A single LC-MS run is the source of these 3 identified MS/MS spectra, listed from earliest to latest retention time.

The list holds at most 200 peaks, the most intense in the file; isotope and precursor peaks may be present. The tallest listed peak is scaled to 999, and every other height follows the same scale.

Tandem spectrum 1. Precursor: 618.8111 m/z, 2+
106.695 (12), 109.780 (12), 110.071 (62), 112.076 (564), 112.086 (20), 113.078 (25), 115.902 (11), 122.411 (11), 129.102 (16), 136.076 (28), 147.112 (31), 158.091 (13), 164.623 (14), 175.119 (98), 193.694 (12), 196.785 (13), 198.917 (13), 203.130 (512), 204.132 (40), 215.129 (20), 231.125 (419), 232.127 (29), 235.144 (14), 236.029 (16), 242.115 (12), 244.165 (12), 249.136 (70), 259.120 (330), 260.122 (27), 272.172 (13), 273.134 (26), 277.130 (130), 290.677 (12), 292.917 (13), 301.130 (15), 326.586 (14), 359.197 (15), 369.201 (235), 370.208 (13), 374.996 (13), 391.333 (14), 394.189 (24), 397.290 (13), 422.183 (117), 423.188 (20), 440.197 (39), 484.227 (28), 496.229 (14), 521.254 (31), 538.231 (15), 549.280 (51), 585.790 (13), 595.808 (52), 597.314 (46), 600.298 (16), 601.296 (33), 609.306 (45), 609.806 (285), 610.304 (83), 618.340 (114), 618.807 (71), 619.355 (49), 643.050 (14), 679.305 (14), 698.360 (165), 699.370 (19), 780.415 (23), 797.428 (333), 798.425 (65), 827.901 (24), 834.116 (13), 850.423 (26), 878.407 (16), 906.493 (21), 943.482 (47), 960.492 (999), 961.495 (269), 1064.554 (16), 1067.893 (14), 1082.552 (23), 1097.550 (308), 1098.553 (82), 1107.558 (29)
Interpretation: (ac)-PHYVTLDGHR (very strong)
Assigned peaks: Imm-H at 110.071 | a1 at 112.076 | Imm-R-NH3 at 112.086 | a1+i at 113.078 | Imm-Y at 136.076 | y1-NH3 at 158.091 | y1 at 175.119 | a2 at 249.136 | b2-H2O at 259.120 | b2-H2O+i at 260.122 | internal HY-CO at 273.134 | b2 at 277.130 | internal HY at 301.130 | y3 at 369.201 | y3+i at 370.208 | b3-H2O at 422.183 | b3-H2O+i at 423.188 | b3 at 440.197 | y4 at 484.227 | b4-H2O at 521.254 | y9²⁺ at 549.280 | y5 at 597.314 | parent-H2O²⁺ at 609.806 | parent-H2O²⁺+i at 610.304 | parent²⁺ at 618.807 | y6 at 698.360 | y6+i at 699.370 | y7 at 797.428 | y7+i at 798.425 | y8 at 960.492 | y8+i at 961.495 | y9 at 1097.550 | y9+i at 1098.553

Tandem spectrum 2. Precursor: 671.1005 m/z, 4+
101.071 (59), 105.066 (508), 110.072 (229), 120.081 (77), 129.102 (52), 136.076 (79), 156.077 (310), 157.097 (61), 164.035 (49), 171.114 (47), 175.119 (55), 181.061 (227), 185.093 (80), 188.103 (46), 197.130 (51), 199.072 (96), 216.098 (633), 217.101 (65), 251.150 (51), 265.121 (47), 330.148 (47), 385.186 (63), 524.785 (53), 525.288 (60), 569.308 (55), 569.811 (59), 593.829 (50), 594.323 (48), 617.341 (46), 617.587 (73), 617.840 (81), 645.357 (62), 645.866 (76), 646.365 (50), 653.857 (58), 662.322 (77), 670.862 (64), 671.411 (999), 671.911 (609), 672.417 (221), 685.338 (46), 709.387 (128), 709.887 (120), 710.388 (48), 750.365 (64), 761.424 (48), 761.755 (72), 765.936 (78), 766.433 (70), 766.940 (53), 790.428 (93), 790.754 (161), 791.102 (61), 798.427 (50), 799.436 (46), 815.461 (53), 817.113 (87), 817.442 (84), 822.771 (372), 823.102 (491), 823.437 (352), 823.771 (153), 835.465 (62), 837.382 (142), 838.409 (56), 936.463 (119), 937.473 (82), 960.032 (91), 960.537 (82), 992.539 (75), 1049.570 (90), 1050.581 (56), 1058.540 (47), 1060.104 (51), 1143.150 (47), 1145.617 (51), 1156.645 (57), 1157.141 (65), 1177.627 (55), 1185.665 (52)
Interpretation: SQPSYTVHLHLLQQLVSHEVTQH (strong)
Assigned peaks: Imm-Q at 101.071 | Imm-H at 110.072 | Imm-Y at 136.076 | y1 at 156.077 | a2 at 188.103 | b2-NH3 at 199.072 | b2 at 216.098 | b2+i at 217.101 | y3 at 385.186 | internal PSYTVH at 685.338 | y6 at 750.365 | y19³⁺ at 761.424 | y19³⁺+i at 761.755 | y20³⁺ at 790.428 | y21³⁺ at 822.771 | y21³⁺+i at 823.102 | y21³⁺+2i at 823.437 | y21³⁺+3i at 823.771 | y7 at 837.382 | y8 at 936.463 | y8+i at 937.473 | y16²⁺ at 960.032 | y16²⁺+i at 960.537 | y10 at 1177.627

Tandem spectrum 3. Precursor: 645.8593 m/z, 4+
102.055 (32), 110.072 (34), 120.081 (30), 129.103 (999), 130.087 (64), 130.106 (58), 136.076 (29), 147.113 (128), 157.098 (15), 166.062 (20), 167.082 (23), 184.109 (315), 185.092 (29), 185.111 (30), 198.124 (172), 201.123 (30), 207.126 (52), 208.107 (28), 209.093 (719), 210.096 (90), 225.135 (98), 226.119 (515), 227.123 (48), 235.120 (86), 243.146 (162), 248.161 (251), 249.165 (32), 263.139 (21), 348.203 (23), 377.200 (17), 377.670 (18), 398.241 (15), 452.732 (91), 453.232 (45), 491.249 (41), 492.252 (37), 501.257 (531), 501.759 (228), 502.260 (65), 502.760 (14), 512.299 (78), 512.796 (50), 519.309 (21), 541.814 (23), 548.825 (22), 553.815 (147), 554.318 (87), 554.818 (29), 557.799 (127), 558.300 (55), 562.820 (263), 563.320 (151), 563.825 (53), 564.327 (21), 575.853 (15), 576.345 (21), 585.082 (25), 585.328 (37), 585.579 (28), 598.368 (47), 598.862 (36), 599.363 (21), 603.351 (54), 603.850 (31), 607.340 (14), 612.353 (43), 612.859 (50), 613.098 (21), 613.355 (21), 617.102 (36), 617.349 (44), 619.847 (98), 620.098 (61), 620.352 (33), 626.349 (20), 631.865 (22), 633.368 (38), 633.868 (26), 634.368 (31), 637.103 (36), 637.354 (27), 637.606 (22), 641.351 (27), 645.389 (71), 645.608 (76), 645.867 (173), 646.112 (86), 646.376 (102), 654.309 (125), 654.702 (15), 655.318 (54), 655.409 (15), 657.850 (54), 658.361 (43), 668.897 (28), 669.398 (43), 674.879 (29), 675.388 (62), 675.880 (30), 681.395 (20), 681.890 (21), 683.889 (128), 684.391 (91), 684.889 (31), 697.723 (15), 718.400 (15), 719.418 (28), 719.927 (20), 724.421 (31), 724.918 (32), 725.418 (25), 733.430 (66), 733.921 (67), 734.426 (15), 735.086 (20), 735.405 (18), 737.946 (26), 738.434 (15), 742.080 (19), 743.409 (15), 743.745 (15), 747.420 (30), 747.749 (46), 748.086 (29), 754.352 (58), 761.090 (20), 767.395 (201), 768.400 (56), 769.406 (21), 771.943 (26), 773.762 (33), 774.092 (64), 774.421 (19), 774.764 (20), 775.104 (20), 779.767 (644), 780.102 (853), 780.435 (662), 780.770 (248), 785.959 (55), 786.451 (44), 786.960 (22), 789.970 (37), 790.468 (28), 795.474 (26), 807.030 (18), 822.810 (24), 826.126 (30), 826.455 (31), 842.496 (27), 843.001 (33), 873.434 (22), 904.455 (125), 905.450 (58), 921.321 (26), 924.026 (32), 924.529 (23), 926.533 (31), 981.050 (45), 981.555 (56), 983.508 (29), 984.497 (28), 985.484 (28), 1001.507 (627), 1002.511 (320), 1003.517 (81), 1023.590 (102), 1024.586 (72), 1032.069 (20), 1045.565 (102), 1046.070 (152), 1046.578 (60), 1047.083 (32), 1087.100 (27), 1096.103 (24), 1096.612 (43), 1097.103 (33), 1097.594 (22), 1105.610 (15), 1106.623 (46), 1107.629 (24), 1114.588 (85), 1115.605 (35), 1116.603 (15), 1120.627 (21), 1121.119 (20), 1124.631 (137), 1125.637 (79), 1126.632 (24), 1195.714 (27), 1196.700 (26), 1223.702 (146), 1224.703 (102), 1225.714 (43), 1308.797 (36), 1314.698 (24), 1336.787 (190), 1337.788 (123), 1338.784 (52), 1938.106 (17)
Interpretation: NKPSLIRDLLDTVLPHLYNETK with an M+1 precursor (strong)
Assigned peaks: Imm-E at 102.055 | Imm-H at 110.072 | y1-H2O at 129.103 | y1-NH3 at 130.087 | y1-H2O+i at 130.106 | Imm-Y at 136.076 | y1 at 147.113 | internal PS-CO at 157.098 | internal PS-H2O at 167.082 | internal PS at 185.092 | internal SL at 201.123 | internal PH-CO at 207.126 | b2-H2O at 225.135 | b2-NH3 at 226.119 | b2-NH3+i at 227.123 | internal PH at 235.120 | b2 at 243.146 | y2 at 248.161 | y2+i at 249.165 | internal LPH at 348.203 | y3 at 377.200 | y7²⁺ at 452.732 | y7²⁺+i at 453.232 | y4 at 491.249 | y8²⁺ at 501.257 | y8²⁺+i at 501.759 | y8²⁺+2i at 502.260 | y8²⁺+3i at 502.760 | b9²⁺ at 519.309 | y9²⁺ at 557.799 | y9²⁺+i at 558.300 | b10²⁺ at 575.853 | y10²⁺ at 607.340 | y21⁴⁺ at 617.102 | y21⁴⁺+i at 617.349 | b11²⁺ at 633.368 | b11²⁺+i at 633.868 | b11²⁺+2i at 634.368 | parent-NH3⁴⁺ at 641.351 | parent⁴⁺ at 645.608 | y5 at 654.309 | y5+i at 655.318 | b12-H2O²⁺ at 674.879 | b12²⁺ at 683.889 | b12²⁺+i at 684.391 | b12²⁺+2i at 684.889 | y18³⁺ at 718.400 | b13-H2O²⁺ at 724.421 | b13-NH3²⁺ at 724.918 | b13-NH3²⁺+i at 725.418 | b13²⁺ at 733.430 | b19³⁺ at 735.086 | y19³⁺ at 747.420 | y19³⁺+i at 747.749 | y19³⁺+2i at 748.086 | internal PHLYNE at 754.352 | y6 at 767.395 | y6+i at 768.400 | y6+2i at 769.406 | y20³⁺ at 779.767 | y20³⁺+i at 780.102 | y20³⁺+2i at 780.435 | y20³⁺+3i at 780.770 | b14²⁺ at 789.970 | b14²⁺+i at 790.468 | y7 at 904.455 | y7+i at 905.450 | y8 at 1001.507 | y8+i at 1002.511 | y8+2i at 1003.517 | y9 at 1114.588 | y19²⁺ at 1120.627 | y19²⁺+i at 1121.119 | y11 at 1314.698

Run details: organism=Homo sapiens. Tandem mass spectra were obtained by HCD.